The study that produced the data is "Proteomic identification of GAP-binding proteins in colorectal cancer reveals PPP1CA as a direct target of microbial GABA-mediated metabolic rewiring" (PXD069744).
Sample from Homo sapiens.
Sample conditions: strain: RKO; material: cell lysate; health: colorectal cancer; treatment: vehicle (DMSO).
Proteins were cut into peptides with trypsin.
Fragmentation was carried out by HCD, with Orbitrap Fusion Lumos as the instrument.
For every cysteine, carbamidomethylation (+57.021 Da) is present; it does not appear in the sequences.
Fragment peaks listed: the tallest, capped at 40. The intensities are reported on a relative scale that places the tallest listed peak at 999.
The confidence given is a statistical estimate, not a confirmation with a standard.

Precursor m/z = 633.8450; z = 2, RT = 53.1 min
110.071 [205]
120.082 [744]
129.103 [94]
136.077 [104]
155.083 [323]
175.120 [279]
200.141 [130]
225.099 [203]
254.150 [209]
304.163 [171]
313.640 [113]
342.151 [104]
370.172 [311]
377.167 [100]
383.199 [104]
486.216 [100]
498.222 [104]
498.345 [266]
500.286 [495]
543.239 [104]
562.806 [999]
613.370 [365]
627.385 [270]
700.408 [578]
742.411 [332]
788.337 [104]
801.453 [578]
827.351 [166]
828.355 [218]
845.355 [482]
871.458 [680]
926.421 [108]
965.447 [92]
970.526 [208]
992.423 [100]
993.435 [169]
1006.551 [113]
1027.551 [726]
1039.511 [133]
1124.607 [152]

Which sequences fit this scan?
AAPGVEDEPLLR, 99%

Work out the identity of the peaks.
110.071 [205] none
120.082 [744] none
129.103 [94] none
136.077 [104] none
155.083 [323] none
175.120 [279] y(1)+
200.141 [130] none
225.099 [203] none
254.150 [209] int. PGV
304.163 [171] none
313.640 [113] none
342.151 [104] none
370.172 [311] none
377.167 [100] none
383.199 [104] int. PGVE
486.216 [100] none
498.222 [104] int. PGVED
498.345 [266] y(4)+
500.286 [495] none
543.239 [104] none
562.806 [999] y(10)++
613.370 [365] none
627.385 [270] y(5)+
700.408 [578] none
742.411 [332] y(6)+
788.337 [104] none
801.453 [578] none
827.351 [166] none
828.355 [218] none
845.355 [482] none
871.458 [680] y(7)+
926.421 [108] none
965.447 [92] none
970.526 [208] y(8)+
992.423 [100] none
993.435 [169] none
1006.551 [113] none
1027.551 [726] y(9)+
1039.511 [133] none
1124.607 [152] y(10)+